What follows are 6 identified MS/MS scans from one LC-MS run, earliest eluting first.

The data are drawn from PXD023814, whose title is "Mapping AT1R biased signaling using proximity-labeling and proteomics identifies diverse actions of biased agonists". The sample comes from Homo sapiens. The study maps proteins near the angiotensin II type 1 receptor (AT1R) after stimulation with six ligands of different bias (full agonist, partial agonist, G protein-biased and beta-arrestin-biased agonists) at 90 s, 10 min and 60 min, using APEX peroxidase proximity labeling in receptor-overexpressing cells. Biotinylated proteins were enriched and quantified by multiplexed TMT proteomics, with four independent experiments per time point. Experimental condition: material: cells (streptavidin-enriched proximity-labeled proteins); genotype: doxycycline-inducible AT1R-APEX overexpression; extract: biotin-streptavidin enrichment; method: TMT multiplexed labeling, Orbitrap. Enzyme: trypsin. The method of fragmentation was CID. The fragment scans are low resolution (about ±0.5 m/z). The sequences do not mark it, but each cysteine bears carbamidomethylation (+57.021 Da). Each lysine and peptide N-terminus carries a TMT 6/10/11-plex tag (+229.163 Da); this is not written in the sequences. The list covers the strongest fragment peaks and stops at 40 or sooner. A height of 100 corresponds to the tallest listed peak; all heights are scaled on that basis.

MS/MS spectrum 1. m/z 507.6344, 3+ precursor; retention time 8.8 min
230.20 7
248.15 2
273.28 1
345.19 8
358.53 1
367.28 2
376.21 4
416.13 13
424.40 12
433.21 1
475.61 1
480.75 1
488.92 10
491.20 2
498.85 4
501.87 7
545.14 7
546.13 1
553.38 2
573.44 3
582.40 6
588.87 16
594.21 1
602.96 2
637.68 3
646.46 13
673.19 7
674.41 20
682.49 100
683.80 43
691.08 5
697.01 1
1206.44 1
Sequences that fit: {"DAEENKK": "99%"}
Precursor mass error: -0.1 ppm | Explained intensity: 33% | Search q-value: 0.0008 | Source protein: Caldesmon (CALD1, Q05682) | Organism: Homo sapiens | Observed mass: 1519.881 Da
Matched peaks:
345.19: b1
376.21: y1
416.13: b2
424.40: y3^2
488.92: y4^2
501.87: p-H2O^3
545.14: b3
546.13: b3 iso1
553.38: y5^2
573.44: b6^2
588.87: y6^2
674.41: b4

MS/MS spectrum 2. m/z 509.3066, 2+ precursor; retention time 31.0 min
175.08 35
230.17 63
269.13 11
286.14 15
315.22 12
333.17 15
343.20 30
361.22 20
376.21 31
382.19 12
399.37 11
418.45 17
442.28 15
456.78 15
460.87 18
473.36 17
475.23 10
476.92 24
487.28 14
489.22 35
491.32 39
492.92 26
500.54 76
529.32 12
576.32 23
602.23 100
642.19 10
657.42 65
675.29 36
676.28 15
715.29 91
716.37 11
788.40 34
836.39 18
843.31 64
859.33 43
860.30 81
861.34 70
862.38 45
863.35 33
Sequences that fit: {"MGALLQR": "98%"}
Precursor mass error: -1.7 ppm | Explained intensity: 41% | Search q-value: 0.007 | Observed mass: 1016.599 Da
Matched peaks:
175.08: y1
286.14: y2-NH3
333.17: a1
361.22: b1
489.22: b3
500.54: p-H2O^2
529.32: y4
602.23: b4
657.42: y6
715.29: b5
716.37: b5 iso1
843.31: b6

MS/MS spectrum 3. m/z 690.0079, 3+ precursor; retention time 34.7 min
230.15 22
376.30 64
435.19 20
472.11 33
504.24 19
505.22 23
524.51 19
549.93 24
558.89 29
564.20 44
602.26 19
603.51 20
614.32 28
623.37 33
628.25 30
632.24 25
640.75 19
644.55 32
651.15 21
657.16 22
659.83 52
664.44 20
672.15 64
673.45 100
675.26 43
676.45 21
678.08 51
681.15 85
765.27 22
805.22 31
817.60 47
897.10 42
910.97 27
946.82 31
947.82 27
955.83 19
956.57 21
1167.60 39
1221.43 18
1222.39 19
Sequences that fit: {"AALEDSSGSSELQEIM[Oxidation]R": "90%"}
Precursor mass error: +1.2 ppm | Explained intensity: 21% | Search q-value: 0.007 | Source protein: Epidermal growth factor receptor kinase substrate 8 (EPS8, Q12929) | Organism: Homo sapiens | Observed mass: 2067.002 Da
Matched peaks:
435.19: y3
524.51: b9^2
558.89: b10-H2O^2
564.20: y4
614.32: b4
623.37: b11-H2O^2
632.24: b11^2
805.22: y6
817.60: b14^2

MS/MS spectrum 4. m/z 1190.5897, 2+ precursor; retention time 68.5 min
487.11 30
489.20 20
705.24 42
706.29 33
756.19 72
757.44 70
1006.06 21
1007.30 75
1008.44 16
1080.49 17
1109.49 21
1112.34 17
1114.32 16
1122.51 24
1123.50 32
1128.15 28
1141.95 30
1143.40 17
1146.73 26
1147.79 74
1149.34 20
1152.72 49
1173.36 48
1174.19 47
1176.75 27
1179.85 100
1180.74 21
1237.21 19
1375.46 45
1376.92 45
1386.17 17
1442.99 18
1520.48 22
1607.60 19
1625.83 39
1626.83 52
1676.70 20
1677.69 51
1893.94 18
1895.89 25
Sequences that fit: {"EQPGDLFNEDWDSELK": "90%"}
Precursor mass error: +0.5 ppm | Explained intensity: 16% | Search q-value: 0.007 | Source protein: Coordinator of PRMT5 and differentiation stimulator (COPRS, Q9NQ92) | Organism: Homo sapiens | Observed mass: 2379.165 Da
Matched peaks:
487.11: b2
489.20: y2
705.24: y4
756.19: b5
1112.34: b8-H2O
1607.60: y11-NH3
1893.94: y14

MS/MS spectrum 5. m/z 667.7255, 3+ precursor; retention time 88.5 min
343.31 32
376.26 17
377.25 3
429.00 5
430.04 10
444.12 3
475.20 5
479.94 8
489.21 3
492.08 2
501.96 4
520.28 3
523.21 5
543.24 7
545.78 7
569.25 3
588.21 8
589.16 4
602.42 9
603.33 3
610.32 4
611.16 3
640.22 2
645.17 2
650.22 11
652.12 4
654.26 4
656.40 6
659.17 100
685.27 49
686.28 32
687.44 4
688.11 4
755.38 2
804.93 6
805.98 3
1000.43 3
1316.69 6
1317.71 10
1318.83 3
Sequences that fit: {"FAIVLNAMNLPPDK": "90%"}
Precursor mass error: +0.6 ppm | Explained intensity: 66% | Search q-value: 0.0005 | Source protein: Formin-like protein 2 (FMNL2, Q96PY5) | Organism: Homo sapiens | Observed mass: 2000.155 Da
Matched peaks:
343.31: y4^2
376.26: y1
430.04: b2-H2O
479.94: b7^2
543.24: b3-H2O
588.21: y3
589.16: y3 iso1
602.42: b9^2
650.22: b10-H2O^2 or b10-NH3^2
659.17: b10^2
685.27: y4
755.38: b5-H2O
1316.69: b10

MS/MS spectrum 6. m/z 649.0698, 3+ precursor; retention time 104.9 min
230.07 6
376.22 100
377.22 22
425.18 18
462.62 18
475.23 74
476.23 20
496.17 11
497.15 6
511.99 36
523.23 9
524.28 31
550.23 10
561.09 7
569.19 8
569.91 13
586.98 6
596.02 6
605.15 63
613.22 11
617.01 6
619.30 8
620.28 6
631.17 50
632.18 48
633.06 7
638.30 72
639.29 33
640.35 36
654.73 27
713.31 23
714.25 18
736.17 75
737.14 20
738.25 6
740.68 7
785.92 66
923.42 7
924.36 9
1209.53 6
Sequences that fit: {"LLWAPLVDAVYVK": "99%"}
Precursor mass error: +1.1 ppm | Explained intensity: 65% | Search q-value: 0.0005 | Source protein: Acetyl-coenzyme A transporter 1 (SLC33A1, O00400) | Organism: Homo sapiens | Observed mass: 1944.188 Da
Matched peaks:
376.22: y1
377.22: y1 iso1
462.62: y6^2 or b6^2
475.23: y2
476.23: y2 iso1
511.99: b7^2 or y7^2
569.19: b8^2
596.02: b9-H2O^2
605.15: b9^2
617.01: y9^2
638.30: y3
639.29: y3 iso1
654.73: b10^2
713.31: b4
736.17: b11^2
785.92: b12^2